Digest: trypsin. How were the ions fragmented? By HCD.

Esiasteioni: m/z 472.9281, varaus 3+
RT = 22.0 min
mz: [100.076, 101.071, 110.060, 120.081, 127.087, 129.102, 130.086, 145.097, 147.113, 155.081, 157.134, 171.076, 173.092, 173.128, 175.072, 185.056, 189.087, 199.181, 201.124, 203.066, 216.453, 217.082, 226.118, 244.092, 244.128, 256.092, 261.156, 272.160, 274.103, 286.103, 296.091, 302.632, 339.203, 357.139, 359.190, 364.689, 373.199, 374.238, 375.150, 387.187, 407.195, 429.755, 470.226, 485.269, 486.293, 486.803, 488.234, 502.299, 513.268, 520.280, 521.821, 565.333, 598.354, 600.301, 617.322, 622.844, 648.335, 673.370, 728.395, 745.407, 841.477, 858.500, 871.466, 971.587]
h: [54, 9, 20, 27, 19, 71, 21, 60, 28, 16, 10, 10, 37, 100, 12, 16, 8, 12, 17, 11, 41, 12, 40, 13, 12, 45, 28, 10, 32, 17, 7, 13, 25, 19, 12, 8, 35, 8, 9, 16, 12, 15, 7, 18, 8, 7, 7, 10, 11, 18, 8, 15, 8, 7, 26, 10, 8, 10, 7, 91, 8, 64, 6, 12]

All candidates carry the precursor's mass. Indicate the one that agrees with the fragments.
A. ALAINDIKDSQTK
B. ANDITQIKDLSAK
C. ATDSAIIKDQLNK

C, ATDSAIIKDQLNK. Match counts for b and y ions: 2 for A, 3 for B and 16 for C.

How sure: almost certain
Labelled peaks: Q immonium at 101.071; y1-18 at 129.102; y1-17 at 130.086; a2 at 145.097; y1 at 147.113; b2-18 at 155.081; b2 at 173.092; internal DS-28 at 175.072; internal DS-18 at 185.056; internal TD-28 at 189.087; internal DS at 203.066; internal TD at 217.082; internal DQ at 244.092; y2-17 at 244.128; internal DSA-18 at 256.092; y2 at 261.156; internal SAI at 272.160; internal DSA at 274.103; b4-18 at 357.139; y3 at 374.238; b4 at 375.150; internal DSAI at 387.187; y7^2+ at 429.755; y4-17 at 485.269; y8^2+ at 486.293; y4 at 502.299; b10-18^2+ at 513.268; y9^2+ at 521.821; y10^2+ at 565.333; y5-17 at 600.301; y5 at 617.322; y11^2+ at 622.844; y12^2+ at 673.370; y6-17 at 728.395; y6 at 745.407; y7-17 at 841.477; y7 at 858.500; y8 at 971.587